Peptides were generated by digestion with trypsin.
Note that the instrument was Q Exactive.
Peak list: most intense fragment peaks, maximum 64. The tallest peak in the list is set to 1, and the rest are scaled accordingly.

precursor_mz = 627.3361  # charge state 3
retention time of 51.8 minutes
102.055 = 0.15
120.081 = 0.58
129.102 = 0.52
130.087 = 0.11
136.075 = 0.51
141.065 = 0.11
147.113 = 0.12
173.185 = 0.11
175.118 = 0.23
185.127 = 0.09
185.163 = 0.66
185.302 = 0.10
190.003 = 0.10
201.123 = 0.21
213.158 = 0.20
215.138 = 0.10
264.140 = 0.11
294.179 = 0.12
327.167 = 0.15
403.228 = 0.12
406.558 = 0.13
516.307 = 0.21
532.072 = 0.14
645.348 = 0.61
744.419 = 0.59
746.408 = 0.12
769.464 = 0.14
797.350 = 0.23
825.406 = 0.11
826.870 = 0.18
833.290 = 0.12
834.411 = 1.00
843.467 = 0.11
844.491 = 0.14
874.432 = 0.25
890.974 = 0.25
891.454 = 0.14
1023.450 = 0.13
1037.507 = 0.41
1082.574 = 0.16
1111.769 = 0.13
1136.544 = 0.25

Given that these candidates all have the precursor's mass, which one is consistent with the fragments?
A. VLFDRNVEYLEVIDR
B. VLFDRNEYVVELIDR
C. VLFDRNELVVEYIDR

B, which is VLFDRNEYVVELIDR. Match counts for b and y ions: 6 for A, 10 for B and 6 for C.

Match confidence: confident
Identified fragments: y1 = 175.118, y3 = 403.228, y4 = 516.307, y5 = 645.348, y6 = 744.419, y13++ = 834.411, y14++ = 890.974, b2 = 213.158, b7 = 874.432, b8 = 1037.507, b9 = 1136.544, y13-H2O++ = 825.406, a2 = 185.163, imm. E = 102.055, imm. F = 120.081, imm. Y = 136.075